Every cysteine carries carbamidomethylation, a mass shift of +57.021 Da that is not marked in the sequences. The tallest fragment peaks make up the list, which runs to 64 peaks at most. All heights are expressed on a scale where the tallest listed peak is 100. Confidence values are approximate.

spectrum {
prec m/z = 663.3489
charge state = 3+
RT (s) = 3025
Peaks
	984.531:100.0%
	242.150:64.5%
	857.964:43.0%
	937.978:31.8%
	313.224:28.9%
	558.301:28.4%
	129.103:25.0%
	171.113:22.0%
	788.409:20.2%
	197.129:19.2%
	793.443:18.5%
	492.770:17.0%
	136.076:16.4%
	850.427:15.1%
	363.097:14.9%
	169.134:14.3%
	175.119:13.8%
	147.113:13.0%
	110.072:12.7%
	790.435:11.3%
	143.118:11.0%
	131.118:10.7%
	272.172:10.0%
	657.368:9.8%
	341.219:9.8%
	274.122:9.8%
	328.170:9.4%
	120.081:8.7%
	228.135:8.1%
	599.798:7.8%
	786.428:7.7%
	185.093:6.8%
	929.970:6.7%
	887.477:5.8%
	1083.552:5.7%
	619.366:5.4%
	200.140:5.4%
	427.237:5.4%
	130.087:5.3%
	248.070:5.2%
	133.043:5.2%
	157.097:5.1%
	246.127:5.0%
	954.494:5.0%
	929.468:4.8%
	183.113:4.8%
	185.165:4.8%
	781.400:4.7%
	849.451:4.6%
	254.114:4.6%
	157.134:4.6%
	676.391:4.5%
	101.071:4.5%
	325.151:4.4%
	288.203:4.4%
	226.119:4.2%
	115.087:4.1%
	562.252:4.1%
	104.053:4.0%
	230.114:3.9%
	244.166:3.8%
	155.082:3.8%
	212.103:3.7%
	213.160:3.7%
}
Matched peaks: {"101.07": "immonium Q", "104.05": "immonium M", "110.07": "immonium H", "133.04": "immonium C(cam)", "175.12": "y1", "246.13": "a2", "272.17": "y2", "274.12": "b2", "619.37": "y5", "676.39": "y6", "781.40": "b14-H2O++", "790.44": "y7", "793.44": "y14++", "849.45": "y15-NH3++", "850.43": "b15-NH3++", "857.96": "y15++", "929.47": "y16-NH3++", "929.97": "y16-NH3++ isotope", "937.98": "y16++"}
Leading candidate: ICEGIRPQIMNGPLHPR, 0.99
PTMs: only the fixed ones; Molecular formula: C85H142N28O23S2; Calculated monoisotopic mass: 1987.0244 Da; Error: +0.2 ppm; Intensity explained: 27%; Backbone bonds with an ion: 8 of 16; Protein: C-terminal-binding protein 2 (CTBP2, P56545); Species: Homo sapiens

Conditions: The sample material stems from Homo sapiens. The sample: material: kidney tissue; method: LC-MS/MS, Q Exactive HF. The protease used was trypsin. These are HCD spectra.